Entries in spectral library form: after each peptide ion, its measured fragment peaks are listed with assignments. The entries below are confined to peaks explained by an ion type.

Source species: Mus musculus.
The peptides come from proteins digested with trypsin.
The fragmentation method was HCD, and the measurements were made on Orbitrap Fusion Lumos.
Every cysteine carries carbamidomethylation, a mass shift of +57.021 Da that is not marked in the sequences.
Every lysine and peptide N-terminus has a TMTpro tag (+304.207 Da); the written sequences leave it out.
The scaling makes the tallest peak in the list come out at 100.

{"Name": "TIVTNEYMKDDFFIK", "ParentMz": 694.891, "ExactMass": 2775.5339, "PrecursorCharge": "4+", "moz": [120.08, 136.08, 216.10, 244.09, 305.21, 345.14, 406.26, 451.32, 519.35, 564.35, 564.40, 618.41, 663.36, 701.45, 711.47, 719.46, 760.95, 794.41, 826.47, 833.51, 908.01, 960.01, 962.55, 1033.55], "rel_int": [43, 30, 9, 8, 18, 8, 10, 100, 40, 7, 64, 56, 20, 8, 28, 19, 12, 20, 11, 15, 7, 28, 33, 10], "ann": ["imm F", "imm Y", "int TN", "int NE", "cleaved tag", "int TNE", "b1", "y1", "b2", "int MK", "y2", "b3", "int KDD", "b4-H2O", "y3", "b4", "y7²⁺", "int MKDD", "y8²⁺", "b5", "y9²⁺", "b11²⁺", "b6", "b12²⁺"]}
Reliability: very strong